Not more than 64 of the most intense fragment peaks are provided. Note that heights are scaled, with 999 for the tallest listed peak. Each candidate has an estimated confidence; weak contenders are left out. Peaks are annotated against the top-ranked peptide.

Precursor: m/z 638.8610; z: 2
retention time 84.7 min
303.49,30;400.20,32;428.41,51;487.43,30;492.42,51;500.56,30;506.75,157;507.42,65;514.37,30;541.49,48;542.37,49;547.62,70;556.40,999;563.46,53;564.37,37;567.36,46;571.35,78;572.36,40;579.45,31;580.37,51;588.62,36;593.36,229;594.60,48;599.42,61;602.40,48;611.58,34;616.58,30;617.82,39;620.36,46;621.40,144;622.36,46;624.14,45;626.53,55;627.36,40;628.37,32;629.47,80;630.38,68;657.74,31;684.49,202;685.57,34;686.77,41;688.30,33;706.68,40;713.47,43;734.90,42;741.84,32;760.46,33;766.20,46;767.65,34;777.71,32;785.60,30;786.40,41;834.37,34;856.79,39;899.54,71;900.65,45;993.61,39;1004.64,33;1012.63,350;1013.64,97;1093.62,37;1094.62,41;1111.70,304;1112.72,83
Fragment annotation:
- y4, 492.42
- b6, 571.35
- b6 M+1, 572.36
- y5, 593.36
- b7, 684.49
- b7 M+1, 685.57
- y7-NH3, 760.46
- b8, 785.60
- b9, 899.54
- b9 M+1, 900.65
- y9, 993.61
- b10, 1012.63
- b10 M+1, 1013.64
- b11-H2O, 1093.62
- b11-NH3, 1094.62
- b11, 1111.70
- b11 M+1, 1112.72
Assignment: LAVSEALTNLVF (99%)
PTMs: none
Formula: C59H97N13O18
Matched intensity: 36%
Precursor neutral mass: 1275.707 Da
Peptide ends: one end was not made by the enzyme

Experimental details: The sample comes from Mus musculus. Sample conditions: run type: fraction series; material: brain; extract: whole proteome, in-gel tryptic digest; fraction: 4. Protease used: trypsin. Data were collected with CID fragmentation on LTQ Orbitrap. MS2 resolution: low (0.5 m/z tolerance).